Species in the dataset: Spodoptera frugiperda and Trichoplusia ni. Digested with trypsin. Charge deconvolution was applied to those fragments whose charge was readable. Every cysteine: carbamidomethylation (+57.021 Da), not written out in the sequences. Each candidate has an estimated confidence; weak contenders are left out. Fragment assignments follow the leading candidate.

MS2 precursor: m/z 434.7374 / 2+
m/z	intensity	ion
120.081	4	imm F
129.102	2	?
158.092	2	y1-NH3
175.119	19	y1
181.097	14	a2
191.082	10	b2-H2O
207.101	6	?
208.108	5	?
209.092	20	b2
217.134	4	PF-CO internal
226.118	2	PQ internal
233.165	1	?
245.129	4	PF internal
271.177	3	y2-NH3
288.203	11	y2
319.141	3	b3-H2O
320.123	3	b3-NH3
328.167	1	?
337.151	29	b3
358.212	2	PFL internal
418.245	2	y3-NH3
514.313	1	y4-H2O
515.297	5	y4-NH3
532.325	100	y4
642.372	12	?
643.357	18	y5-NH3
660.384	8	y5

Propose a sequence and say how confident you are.
1. (-17.03)-QPQPFLR	95%